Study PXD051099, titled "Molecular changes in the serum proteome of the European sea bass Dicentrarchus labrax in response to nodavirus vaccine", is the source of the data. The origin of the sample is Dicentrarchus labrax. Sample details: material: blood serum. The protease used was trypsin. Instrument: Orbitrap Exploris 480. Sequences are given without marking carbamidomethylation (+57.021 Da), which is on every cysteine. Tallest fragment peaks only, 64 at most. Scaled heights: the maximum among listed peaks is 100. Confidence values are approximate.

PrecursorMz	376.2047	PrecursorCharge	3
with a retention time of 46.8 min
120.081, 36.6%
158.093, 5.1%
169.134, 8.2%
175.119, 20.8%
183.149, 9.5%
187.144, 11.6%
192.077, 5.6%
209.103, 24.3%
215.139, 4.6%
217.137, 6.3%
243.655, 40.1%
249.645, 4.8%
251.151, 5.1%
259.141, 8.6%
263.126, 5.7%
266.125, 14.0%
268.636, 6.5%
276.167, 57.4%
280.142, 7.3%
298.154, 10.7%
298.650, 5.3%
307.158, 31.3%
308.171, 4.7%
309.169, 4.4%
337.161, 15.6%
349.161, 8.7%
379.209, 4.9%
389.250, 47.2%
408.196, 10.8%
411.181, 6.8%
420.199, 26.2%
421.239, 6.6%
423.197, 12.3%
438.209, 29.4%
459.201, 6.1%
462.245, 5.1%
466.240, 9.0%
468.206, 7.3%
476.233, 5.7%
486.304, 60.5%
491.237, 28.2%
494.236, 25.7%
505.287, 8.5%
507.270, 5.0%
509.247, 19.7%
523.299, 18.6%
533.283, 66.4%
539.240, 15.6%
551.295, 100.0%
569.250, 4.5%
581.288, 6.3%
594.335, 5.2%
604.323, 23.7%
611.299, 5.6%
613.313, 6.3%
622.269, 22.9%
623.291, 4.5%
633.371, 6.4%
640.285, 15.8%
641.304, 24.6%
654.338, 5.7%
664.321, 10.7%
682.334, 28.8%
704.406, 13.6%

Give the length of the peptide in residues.
10 residues in total.

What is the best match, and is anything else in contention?
DGLHAFPITR, near certain

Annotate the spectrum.
486.304 [y4] | 276.167 [y2] | 389.250 [y3] | 243.655 [y4^2] | 120.081 [imm. F] | 494.236 [b5] | 641.304 [b6] | 175.119 [y1] | 704.406 [y6] | 423.197 [b4] | 466.240 [a5] | 259.141 [y2-NH3] | 421.239 [y7^2] | 633.371 [y5] | 613.313 [a6] | 158.093 [y1-NH3] | 379.209 [int(GLHA)] | 308.171 [int(GLH)] | 623.291 [b6-H2O]

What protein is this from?
Hemopexin (hpxb, A0A8C4HWD1), residues 293 to 302; it is shared, with other genes numbering 1.

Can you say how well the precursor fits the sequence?
Theoretical m/z = 376.2050, thus error = -0.7 ppm.